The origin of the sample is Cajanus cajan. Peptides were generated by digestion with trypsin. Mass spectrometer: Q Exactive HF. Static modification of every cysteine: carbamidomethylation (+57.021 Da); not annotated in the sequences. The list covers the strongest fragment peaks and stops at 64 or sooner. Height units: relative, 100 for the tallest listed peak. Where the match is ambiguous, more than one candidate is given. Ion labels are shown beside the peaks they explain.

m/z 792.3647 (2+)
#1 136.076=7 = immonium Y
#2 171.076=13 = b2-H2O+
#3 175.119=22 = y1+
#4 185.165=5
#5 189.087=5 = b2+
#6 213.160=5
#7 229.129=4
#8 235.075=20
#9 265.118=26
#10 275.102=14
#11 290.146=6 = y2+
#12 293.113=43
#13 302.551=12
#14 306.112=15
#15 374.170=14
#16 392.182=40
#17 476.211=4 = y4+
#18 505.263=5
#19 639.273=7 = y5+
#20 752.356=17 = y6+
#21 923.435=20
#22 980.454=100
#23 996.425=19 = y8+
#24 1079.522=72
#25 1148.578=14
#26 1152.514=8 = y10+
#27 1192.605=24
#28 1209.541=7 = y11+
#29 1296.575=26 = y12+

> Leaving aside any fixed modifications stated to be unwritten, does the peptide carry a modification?
Negative.

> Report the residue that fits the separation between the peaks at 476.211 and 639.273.
The difference is 163.062, which corresponds to tyrosine (Y), residue mass 163.063.

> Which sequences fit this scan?
STVSGGVEDIYGEDR (confidence 0.99)
Looks chimeric with: EYVIVGGGNSAGYAAR/2 at m/z 792.39, with 293.113 = b2+ | 392.182 = b3+ | 505.263 = b4+ | 923.435 = y10+ | 980.454 = y11+ | 1079.522 = y12+ | 1192.605 = y13+